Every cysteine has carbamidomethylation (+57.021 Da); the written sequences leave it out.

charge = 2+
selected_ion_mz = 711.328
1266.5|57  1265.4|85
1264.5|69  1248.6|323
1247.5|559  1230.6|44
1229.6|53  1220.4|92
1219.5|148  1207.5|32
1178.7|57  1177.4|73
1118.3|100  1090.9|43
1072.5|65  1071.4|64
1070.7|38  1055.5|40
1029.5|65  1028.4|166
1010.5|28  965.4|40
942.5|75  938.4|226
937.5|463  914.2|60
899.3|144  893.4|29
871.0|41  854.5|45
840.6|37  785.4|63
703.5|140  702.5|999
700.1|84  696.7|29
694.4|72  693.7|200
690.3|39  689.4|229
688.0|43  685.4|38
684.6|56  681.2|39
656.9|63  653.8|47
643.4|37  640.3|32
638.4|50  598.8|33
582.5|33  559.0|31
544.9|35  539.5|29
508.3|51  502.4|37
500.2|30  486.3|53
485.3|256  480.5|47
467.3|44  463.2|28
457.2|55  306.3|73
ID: FWEAQVTSFER with a sodium ion in place of a proton (+21.982 Da); the site is not settled
Reliability: about even
Could also be: DHAMLCARYER - less likely
More than one peptide fits the precursor and some of the fragments.
Assignments (best match): 937.5 (y(8)); 485.3 (b(3)); 1118.3 (b(9)); 1247.5 (b(10)); 1071.4 (y(9)-NH3); 467.3 (b(3)-H2O); 1229.6 (b(10)-H2O); 306.3 (a(2)); 457.2 (a(3)); 1219.5 (a(10)); 702.5 (parent-H2O^2+); 486.3 (b(3) 13C); 938.4 (y(8) 13C); 1248.6 (b(10) 13C)

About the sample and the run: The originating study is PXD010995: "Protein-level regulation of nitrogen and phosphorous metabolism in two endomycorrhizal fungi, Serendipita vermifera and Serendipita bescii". Sample from Serendipita vermifera MAFF 305830. Protease used: trypsin. Expect fragment mass errors of up to 0.5 m/z.